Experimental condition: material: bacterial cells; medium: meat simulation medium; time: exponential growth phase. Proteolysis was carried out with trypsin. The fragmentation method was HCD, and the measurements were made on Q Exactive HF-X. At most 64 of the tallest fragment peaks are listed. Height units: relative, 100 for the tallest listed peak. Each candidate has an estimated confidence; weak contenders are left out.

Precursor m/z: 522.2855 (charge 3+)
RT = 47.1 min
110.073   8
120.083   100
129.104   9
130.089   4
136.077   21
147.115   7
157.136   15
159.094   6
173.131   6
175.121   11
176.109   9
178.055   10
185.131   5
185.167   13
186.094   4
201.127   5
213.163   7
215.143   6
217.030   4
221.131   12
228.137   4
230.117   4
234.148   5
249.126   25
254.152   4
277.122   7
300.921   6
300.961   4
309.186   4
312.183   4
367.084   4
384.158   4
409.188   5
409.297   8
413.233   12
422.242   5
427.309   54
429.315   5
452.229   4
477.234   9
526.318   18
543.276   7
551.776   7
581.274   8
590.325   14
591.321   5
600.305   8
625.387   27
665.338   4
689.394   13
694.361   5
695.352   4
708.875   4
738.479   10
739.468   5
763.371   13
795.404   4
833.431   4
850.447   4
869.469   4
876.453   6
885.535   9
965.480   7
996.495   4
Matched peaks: [(129.104, "y1-H2O"), (130.089, "y1-NH3"), (136.077, "Imm-Y"), (147.115, "y1"), (230.117, "y4-H2O++"), (234.148, "y2"), (477.234, "y4"), (543.276, "b5"), (590.325, "y5"), (600.305, "b6"), (689.394, "y6"), (763.371, "b7"), (876.453, "b8")]
Best candidate: KDDIAGYLVINESK, probability 0.99
PTMs: none
Formula: C69H113N17O24
Calculated mass: 1563.8144 Da
Precursor error: +12.9 ppm
Intensity explained: 19%
Cleavages seen: 8 of 13
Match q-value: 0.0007
Protein match: ABC transporter permease (RAK27_06870, A0AAW9K3U4)
Taxon: Carnobacterium maltaromaticum
Precursor neutral mass: 1563.835 Da
Residues whose order the peaks leave open: K1-A5, N11-E12